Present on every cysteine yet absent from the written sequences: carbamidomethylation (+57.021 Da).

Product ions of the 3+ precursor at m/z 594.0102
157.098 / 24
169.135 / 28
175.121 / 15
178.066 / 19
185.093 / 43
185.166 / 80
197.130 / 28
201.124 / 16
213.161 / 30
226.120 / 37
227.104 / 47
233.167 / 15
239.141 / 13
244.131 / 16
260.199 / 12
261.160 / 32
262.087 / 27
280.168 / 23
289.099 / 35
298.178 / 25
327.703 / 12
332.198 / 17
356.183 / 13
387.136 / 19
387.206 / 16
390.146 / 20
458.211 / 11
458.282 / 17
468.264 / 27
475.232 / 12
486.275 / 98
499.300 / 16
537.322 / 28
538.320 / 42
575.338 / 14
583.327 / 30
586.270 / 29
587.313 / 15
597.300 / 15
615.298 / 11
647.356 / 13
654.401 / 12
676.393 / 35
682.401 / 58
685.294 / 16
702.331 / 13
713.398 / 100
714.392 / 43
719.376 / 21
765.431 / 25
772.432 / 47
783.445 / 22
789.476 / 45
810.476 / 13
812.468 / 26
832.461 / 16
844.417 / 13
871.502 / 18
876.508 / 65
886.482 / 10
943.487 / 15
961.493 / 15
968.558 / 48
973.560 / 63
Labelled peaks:
y1	175.121
b5	499.300
y11-17^2+	583.327
b7	713.398
y7	772.432
b8	812.468
y8	871.502
y9	968.558
Top candidate: RTGAIVDVPVGEQILGR [very likely, 90%]
Calculated monoisotopic mass: 1779.0003 Da
Precursor mass error: +4.8 ppm
Share of listed intensity explained: 17%
From protein: ATP synthase subunit alpha (692926, Q2F5T3)
Protein positions: 131-147
Organism: Bombyx mori
Neutral mass: 1779.009 Da
Looks chimeric with: VLPSITSEVLK/2 at m/z 593.36, with b2 213.161, y2 260.199, y6 676.393, y7 789.476, y8 876.508, y9 973.560

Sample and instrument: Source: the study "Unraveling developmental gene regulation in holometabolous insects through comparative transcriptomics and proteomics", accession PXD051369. In terms of species, the sample is from Bombyx mori. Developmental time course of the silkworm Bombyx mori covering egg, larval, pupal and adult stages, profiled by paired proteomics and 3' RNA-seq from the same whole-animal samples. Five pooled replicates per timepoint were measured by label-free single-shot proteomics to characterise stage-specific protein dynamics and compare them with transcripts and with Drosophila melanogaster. Experimental condition: material: whole animal; time: egg, freshly laid (white); stage: egg. Proteolytic enzyme: trypsin. The spectra come from Orbitrap Exploris 480, and fragmentation was by HCD.